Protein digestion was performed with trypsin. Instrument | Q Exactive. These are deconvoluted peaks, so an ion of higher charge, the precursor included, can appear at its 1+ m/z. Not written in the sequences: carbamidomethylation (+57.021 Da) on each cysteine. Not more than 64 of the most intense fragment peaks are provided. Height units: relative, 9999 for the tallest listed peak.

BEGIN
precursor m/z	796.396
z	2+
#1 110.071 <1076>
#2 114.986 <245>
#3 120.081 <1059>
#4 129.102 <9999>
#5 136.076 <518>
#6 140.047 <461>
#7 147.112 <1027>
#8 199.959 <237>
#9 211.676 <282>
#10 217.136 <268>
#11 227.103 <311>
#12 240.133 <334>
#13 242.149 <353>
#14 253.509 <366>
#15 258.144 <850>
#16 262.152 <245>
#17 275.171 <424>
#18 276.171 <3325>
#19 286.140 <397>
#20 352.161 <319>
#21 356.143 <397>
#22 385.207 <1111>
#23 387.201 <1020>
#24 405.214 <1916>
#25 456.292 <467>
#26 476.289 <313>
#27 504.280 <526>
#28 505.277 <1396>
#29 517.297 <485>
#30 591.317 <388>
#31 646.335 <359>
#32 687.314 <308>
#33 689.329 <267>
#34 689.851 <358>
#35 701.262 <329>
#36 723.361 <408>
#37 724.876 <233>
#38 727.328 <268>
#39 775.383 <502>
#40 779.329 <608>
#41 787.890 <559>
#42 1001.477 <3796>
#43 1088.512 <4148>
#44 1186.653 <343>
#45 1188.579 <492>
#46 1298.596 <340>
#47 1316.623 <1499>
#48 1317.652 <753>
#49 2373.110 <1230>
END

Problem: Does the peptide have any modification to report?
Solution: The answer is no.

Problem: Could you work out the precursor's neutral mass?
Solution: It is 1590.777 Da, since (m/z − 1.00728) × 2 gives that value.

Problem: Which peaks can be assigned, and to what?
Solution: 147.11 -> y1; 275.17 -> y2; 517.30 -> y4; 646.34 -> y5; 775.38 -> y6; 1001.48 -> y8; 1088.51 -> y9; 1316.62 -> y11; 276.17 -> b2; 405.21 -> b3; 504.28 -> b4; 591.32 -> b5; 129.10 -> y1-H2O; 258.14 -> y2-NH3; 1298.60 -> y11-H2O; 387.20 -> b3-H2O; 476.29 -> a4; 787.89 -> parent-NH3^2+; 227.10 -> internal PE; 242.15 -> internal LQ; 356.14 -> internal PEE; 120.08 -> imm. F

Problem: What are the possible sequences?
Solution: FKEVSPEEEELQK
Estimated confidence: 99%

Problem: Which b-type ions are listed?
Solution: b2, b3, b4 and b5.

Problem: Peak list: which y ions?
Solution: y1, y2, y4, y5, y6, y8, y9 and y11.

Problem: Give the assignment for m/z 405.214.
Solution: What appears at m/z 405.214 is b3, namely the first 3 residues (FKE), charge 1+.